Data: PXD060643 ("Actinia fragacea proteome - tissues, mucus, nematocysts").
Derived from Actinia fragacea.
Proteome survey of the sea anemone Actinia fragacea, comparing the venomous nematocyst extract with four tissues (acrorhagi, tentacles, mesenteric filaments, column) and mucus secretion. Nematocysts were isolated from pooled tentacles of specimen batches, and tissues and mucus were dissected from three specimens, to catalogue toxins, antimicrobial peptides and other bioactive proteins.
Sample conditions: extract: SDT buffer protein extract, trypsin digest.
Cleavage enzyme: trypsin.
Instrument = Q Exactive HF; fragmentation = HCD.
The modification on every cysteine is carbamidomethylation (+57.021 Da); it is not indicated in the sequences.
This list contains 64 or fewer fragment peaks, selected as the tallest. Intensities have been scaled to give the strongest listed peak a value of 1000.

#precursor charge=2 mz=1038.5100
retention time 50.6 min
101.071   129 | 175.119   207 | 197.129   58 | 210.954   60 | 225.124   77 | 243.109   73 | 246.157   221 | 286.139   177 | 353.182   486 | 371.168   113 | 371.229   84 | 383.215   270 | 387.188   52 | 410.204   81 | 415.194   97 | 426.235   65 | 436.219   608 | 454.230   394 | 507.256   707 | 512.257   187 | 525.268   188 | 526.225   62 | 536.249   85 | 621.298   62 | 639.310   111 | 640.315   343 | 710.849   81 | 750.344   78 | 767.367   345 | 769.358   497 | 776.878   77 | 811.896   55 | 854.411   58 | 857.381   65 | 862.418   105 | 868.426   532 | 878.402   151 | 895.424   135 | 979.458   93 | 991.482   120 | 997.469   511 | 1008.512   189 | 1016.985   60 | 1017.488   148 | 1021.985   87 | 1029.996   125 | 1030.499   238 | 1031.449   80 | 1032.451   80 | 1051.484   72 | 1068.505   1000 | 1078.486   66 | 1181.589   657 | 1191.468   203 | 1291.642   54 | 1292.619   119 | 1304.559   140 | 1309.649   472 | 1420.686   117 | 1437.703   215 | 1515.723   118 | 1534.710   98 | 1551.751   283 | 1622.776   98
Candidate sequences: {"[-17.0265]-QLQTANQQLAEVEQEHAR": "99%"}
Chemical formula: C86H138N28O32
Calculated monoisotopic mass: 2075.0032 Da
Bond coverage: 16 of 17
From protein: Rootletin-like isoform X1 (LOC116290534, A0A6P8HCS5)
Order not fixed by the main ion series: Q1-L2
Interpreted peaks: {"y1 +R": 175.119, "y2 +A": 246.157, "y3 +H": 383.215, "y4 +E": 512.257, "y5 +Q": 640.315, "y6 +E": 769.358, "y7 +V": 868.426, "y8 +E": 997.469, "y9 +A": 1068.505, "y10 +L": 1181.589, "y11 +Q": 1309.649, "y12 +Q": 1437.703, "y13 +N": 1551.751, "y14 +A": 1622.776, "y14++": 811.896, "y15++ +T": 862.418, "b2 +[-17.0265]-QL": 225.124, "b3 +Q": 353.182, "b4 +T": 454.230, "b5 +A": 525.268, "b6 +N": 639.310, "b7 +Q": 767.367, "b8 +Q": 895.424, "b9 +L": 1008.512, "y8-H2O": 979.458, "y9-NH3": 1051.484, "y11-H2O": 1291.642, "y11-NH3": 1292.619, "y12-NH3": 1420.686, "y12-NH3++": 710.849, "y13-NH3": 1534.710, "b4-H2O": 436.219, "b5-H2O": 507.256, "b6-H2O": 621.298, "b7-NH3": 750.344, "b8-NH3": 878.402, "b9-NH3": 991.482, "a2": 197.129, "a4": 426.235, "parent-NH3++": 1029.996, "internal NQ": 243.109, "internal NQQ": 371.168, "internal QTAN": 415.194, "Imm-Q": 101.071, "parent-NH3++ iso1": 1030.499}